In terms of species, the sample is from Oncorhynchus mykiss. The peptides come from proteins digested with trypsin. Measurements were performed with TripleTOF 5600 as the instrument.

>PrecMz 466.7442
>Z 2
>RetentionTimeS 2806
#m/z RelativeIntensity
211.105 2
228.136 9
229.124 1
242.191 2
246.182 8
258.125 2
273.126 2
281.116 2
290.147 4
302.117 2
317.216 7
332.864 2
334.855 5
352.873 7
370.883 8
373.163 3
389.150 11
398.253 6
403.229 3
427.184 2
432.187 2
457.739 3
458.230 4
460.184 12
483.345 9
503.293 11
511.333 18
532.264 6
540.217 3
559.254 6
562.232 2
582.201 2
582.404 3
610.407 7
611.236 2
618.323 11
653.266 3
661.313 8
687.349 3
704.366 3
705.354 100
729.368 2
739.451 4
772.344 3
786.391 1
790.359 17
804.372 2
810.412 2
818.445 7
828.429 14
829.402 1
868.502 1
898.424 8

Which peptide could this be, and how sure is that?
NLSDWAVK
P(correct): 99%

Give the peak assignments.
[(705.35, "y6"), (460.18, "int(SDWA)"), (503.29, "y4"), (618.32, "y5"), (228.14, "b2"), (246.18, "y2"), (317.22, "y3"), (818.45, "y7"), (458.23, "p-NH3 2+"), (457.74, "p-H2O 2+"), (687.35, "y6-H2O"), (258.13, "int(WA)"), (211.11, "b2-NH3"), (786.39, "b7")]